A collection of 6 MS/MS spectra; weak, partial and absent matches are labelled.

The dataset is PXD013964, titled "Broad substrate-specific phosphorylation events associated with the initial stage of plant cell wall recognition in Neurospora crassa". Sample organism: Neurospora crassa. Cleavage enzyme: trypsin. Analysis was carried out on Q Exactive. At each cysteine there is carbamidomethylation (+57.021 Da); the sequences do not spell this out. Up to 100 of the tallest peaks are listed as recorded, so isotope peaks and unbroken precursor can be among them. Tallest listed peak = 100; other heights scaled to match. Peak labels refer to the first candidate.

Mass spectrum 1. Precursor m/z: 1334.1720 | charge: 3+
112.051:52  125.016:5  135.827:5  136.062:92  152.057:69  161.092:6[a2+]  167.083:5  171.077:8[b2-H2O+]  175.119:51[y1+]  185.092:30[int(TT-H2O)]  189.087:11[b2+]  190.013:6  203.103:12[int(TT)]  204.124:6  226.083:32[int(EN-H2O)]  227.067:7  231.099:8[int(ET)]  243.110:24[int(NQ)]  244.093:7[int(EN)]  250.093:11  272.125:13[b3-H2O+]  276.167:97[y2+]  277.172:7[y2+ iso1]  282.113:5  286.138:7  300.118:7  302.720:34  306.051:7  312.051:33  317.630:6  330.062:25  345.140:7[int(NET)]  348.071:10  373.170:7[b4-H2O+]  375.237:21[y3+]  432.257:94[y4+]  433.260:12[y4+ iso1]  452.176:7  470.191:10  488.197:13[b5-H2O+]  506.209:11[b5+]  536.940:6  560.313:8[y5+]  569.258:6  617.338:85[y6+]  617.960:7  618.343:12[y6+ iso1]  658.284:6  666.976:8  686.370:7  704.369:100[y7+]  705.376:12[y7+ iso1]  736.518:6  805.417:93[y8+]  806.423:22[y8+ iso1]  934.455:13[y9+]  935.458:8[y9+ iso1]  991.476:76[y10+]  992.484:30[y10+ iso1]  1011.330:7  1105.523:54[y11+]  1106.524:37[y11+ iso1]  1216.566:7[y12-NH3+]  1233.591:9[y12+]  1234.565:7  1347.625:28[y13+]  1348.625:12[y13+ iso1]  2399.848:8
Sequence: TSTTDVDEDDDEDSDEENETT[Phospho]TENQNGETSGQGVTR (confidence 0.30); or TSTTDVDEDDDEDSDEENETTT[Phospho]ENQNGETSGQGVTR (confidence 0.20); or TSTTDVDEDDDEDSDEENET[Phospho]TTENQNGETSGQGVTR (confidence 0.20); or TSTTDVDEDDDEDS[Phospho]DEENETTTENQNGETSGQGVTR (confidence 0.15)

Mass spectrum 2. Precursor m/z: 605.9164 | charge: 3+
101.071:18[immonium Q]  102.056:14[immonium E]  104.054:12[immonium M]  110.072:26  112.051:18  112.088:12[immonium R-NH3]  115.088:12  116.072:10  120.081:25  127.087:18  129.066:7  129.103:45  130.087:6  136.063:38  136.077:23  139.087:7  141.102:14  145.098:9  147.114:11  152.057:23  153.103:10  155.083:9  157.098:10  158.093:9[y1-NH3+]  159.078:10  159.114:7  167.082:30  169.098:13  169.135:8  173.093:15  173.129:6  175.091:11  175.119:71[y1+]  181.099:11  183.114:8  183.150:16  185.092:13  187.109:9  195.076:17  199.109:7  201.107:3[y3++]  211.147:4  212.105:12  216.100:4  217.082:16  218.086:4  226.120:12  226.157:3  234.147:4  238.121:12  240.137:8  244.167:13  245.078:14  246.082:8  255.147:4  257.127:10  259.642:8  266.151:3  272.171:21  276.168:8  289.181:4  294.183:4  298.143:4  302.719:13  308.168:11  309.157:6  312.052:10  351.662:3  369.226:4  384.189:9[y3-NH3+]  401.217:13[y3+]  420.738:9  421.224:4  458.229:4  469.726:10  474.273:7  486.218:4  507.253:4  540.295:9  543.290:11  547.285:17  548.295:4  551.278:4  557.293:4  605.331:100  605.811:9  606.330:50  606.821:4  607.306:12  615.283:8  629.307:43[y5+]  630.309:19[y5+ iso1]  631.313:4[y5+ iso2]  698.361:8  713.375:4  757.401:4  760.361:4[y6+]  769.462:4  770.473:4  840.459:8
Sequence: RM[Oxidation]NSQS[Phospho]QQMPMPER (confidence 0.70); or RM[Oxidation]NS[Phospho]QSQQMPMPER (confidence 0.15)

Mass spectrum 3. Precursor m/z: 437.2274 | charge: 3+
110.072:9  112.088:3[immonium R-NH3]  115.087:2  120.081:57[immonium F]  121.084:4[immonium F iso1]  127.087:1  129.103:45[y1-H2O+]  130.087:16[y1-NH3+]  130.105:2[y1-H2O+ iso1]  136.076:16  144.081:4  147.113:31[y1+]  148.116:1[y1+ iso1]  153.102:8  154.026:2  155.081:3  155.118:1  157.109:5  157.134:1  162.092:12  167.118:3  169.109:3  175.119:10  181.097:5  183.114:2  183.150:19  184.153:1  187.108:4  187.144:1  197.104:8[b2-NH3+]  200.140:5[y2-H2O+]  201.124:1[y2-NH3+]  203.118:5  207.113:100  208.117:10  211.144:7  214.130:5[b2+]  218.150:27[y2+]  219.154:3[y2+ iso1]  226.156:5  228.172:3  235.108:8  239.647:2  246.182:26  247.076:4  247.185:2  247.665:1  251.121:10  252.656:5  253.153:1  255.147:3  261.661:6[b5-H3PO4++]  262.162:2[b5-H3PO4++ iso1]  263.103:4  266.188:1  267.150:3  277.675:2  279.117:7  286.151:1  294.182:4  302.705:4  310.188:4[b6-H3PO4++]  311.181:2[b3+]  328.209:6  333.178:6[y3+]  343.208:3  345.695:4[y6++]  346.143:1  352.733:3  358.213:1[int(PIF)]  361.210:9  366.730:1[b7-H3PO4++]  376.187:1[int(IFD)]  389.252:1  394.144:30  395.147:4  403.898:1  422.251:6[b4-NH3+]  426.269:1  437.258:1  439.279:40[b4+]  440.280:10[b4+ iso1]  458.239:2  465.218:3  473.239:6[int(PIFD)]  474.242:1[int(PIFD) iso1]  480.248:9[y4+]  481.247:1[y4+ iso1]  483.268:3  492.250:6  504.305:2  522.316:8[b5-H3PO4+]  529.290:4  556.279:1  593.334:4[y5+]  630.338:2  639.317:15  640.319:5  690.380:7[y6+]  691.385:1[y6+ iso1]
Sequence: RGPKT[Phospho]PIFDAK (confidence 0.99)

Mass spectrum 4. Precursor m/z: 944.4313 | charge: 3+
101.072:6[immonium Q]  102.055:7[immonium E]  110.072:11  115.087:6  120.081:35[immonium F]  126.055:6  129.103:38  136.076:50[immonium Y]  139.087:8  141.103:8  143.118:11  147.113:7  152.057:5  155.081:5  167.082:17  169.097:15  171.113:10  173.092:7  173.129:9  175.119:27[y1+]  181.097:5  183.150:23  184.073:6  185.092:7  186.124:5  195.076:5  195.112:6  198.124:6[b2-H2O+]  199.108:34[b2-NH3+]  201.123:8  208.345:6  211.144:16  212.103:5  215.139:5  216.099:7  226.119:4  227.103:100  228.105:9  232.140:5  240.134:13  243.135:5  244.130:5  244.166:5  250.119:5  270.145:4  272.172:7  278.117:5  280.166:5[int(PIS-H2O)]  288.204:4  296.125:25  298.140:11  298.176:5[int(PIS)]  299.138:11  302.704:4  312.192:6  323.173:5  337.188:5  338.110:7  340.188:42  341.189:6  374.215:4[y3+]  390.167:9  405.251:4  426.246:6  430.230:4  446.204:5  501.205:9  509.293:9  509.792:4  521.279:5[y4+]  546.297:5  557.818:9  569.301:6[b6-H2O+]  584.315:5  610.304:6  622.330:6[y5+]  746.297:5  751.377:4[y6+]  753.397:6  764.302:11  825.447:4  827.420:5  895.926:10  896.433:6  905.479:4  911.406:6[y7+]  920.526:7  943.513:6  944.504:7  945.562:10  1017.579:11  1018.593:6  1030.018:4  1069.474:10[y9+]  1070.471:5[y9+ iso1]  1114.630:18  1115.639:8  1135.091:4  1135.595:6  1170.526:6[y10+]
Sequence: KSGEGKPISIYY[Phospho]GSNTGTCETFAQR (confidence 0.40); or KSGEGKPISIY[Phospho]YGSNTGTCETFAQR (confidence 0.35)

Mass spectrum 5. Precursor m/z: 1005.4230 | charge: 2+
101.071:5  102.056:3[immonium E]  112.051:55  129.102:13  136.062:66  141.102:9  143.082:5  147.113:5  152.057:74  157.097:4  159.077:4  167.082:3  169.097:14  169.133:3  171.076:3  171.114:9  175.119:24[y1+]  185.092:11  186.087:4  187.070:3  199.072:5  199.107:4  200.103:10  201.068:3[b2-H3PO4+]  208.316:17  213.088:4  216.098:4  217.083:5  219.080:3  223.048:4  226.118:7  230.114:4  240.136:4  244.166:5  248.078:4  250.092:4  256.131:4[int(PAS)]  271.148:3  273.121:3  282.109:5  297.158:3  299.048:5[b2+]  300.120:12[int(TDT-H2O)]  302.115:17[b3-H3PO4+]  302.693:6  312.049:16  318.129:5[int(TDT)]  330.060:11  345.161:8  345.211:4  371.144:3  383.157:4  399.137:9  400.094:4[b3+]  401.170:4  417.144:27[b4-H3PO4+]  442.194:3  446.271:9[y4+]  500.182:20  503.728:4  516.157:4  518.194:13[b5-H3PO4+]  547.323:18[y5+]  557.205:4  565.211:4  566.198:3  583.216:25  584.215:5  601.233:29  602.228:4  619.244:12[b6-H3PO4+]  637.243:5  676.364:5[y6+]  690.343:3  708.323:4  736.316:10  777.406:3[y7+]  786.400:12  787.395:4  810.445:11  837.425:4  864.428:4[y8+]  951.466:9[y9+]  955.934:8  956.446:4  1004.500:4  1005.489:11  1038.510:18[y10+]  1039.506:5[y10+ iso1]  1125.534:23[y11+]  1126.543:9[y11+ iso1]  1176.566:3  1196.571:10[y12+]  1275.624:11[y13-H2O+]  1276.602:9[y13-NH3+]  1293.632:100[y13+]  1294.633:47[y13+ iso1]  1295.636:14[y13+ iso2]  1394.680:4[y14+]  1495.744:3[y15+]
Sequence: S[Phospho]MTDTTPASSSSTETSALR (confidence 0.70); or SMT[Phospho]DTTPASSSSTETSALR (confidence 0.25)

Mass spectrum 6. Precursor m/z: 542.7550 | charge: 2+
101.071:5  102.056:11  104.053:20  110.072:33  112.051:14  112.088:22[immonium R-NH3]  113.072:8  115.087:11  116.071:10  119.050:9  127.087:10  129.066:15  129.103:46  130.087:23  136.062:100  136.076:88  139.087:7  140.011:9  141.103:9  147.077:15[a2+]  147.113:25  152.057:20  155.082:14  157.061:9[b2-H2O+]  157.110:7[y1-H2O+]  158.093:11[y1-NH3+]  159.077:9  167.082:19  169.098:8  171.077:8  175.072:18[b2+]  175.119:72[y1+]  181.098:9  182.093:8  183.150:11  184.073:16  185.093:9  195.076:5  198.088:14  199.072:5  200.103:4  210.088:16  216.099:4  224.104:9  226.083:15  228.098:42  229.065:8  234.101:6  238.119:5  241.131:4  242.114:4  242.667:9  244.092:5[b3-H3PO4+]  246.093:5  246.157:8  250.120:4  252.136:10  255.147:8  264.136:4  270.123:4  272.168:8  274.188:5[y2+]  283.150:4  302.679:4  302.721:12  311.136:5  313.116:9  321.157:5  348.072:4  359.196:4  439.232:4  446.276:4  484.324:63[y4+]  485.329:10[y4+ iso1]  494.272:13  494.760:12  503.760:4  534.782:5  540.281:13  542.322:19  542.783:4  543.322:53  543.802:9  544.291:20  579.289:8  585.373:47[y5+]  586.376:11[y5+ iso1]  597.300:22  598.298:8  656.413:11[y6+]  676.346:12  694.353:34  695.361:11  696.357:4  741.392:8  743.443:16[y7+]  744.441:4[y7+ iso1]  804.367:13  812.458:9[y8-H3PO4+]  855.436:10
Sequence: SSS[Phospho]SATPIVR (confidence 0.85); or SS[Phospho]SSATPIVR (confidence 0.05)